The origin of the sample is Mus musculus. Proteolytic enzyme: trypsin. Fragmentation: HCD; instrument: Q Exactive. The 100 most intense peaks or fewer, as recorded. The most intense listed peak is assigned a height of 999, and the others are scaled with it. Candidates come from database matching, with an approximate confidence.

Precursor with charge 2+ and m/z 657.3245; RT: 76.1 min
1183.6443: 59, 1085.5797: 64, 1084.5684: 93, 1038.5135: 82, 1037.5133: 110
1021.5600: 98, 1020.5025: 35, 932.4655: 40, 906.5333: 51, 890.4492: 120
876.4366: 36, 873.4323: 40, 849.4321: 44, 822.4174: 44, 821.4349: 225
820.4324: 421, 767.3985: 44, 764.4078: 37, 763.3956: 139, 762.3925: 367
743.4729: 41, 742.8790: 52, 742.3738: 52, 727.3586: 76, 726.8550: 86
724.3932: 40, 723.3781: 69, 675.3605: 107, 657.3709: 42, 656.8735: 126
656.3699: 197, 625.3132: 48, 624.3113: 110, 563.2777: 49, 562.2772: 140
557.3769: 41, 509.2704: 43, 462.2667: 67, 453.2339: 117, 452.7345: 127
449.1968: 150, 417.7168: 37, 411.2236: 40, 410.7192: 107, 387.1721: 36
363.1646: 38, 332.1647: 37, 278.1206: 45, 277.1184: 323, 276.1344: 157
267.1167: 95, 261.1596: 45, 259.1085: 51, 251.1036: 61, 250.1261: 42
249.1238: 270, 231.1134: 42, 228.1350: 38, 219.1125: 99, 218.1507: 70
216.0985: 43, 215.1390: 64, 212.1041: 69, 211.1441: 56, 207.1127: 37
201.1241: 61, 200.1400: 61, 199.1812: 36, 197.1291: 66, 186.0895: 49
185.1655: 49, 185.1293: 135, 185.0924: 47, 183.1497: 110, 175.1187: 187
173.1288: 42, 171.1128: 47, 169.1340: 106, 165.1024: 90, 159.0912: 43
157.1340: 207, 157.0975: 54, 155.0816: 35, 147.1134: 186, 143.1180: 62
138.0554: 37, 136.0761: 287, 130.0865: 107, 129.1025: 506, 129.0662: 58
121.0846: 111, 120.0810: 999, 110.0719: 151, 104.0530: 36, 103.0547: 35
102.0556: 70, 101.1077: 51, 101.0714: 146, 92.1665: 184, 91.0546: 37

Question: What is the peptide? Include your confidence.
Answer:
  FEFQSLLNC(+57.02)R - 99%

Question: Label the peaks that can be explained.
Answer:
  101.07 imm(Q)
  102.06 imm(E)
  120.08 imm(F)
  121.08 imm(F) 13C
  175.12 y1
  249.12 a2
  250.13 a2 13C
  259.11 b2-H2O
  277.12 b2
  278.12 b2 13C
  363.16 int(FQS)
  449.20 y3
  562.28 y4
  563.28 y4 13C
  675.36 y5
  762.39 y6
  763.40 y6 13C
  873.43 y7-NH3
  890.45 y7
  1020.50 y8-NH3
  1037.51 y8
  1038.51 y8 13C

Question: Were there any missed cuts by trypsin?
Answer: Zero.